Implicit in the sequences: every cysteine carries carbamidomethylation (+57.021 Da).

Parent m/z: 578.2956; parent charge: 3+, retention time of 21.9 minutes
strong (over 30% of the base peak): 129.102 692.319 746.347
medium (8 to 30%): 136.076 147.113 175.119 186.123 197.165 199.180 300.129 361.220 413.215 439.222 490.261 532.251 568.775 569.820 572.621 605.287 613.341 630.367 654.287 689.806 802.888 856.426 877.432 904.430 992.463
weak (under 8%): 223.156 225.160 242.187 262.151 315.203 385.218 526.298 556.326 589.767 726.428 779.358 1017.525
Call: KILEAVFSYVNM[Oxidation]M[Oxidation]R, 65%; KIQPCRAFEQEQAK, 5%
Another sequence also explains some of the peaks.
Ion assignments for the first candidate:
136.076 immonium Y
175.119 y1
225.160 b2-NH3
242.187 b2
526.298 b9²⁺
572.621 p-NH3³⁺
589.767 y9²⁺
689.806 y11²⁺
746.347 y12²⁺
802.888 y13²⁺

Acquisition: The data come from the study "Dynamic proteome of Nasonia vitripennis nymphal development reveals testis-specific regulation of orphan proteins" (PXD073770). The sample derives from Nasonia vitripennis. Protein cleavage by trypsin. The peptides were measured on Q Exactive HF.